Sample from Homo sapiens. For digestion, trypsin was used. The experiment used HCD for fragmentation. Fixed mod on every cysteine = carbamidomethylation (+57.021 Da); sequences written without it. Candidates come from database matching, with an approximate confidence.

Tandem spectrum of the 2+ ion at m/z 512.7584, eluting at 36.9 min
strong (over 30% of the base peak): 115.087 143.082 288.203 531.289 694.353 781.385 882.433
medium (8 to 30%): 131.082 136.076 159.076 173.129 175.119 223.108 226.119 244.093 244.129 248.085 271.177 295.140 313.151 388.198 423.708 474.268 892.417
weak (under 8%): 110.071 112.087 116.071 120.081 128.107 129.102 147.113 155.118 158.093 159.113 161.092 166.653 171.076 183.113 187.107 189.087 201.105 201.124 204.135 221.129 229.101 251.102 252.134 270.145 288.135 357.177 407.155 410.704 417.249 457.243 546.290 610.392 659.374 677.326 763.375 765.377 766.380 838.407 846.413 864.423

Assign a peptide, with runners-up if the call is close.
(carb)-VTSYGGELR
Assignment confidence: 99%

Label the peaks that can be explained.
112.087 Imm-R-NH3; 115.087 a1; 136.076 Imm-Y; 143.082 b1; 158.093 y1-NH3; 161.092 internal-TS-CO; 171.076 internal-TS-H2O; 175.119 y1; 189.087 internal-TS; 223.108 internal-SY-CO; 226.119 b2-H2O; 244.093 internal-GGE; 244.129 b2; 251.102 internal-SY; 271.177 y2-NH3; 288.203 y2; 313.151 b3-H2O; 357.177 internal-GGEL; 407.155 internal-YGGE; 417.249 y3; 457.243 y4-NH3; 474.268 y4; 531.289 y5; 677.326 y6-NH3; 694.353 y6; 763.375 y7-H2O; 781.385 y7; 864.423 y8-H2O; 882.433 y8

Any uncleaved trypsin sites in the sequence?
None.